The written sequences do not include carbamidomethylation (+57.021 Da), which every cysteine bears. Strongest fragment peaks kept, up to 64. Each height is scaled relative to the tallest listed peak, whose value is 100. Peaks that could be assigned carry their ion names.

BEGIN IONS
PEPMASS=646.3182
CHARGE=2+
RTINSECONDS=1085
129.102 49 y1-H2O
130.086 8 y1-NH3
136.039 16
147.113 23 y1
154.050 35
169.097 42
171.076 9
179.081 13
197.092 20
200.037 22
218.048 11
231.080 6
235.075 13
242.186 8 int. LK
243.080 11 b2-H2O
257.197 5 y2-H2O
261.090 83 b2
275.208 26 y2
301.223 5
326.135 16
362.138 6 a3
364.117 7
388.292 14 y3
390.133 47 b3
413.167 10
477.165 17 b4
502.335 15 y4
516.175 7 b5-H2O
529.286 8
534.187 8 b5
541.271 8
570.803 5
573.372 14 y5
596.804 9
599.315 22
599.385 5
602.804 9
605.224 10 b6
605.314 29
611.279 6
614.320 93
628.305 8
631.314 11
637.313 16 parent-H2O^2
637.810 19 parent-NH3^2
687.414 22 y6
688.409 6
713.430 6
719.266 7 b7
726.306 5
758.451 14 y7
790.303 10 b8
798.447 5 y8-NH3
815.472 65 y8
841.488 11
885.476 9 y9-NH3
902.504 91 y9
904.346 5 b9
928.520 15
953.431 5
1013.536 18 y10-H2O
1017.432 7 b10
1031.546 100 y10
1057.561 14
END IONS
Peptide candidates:
  [Acetyl]-SMESGANANLKK (high)
Mods: acetylation on the N-terminus
Molecular formula: C52H90N16O20S
Precursor mass error: -1.5 ppm
Intensity explained: 60%
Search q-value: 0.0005
Observed mass: 1290.622 Da

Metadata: Biological source: Prevotella intermedia ATCC 25611 = DSM 20706. The sample: strain: ATCC 25611. The proteins had been digested by trypsin. The instrument used was Orbitrap Fusion Lumos.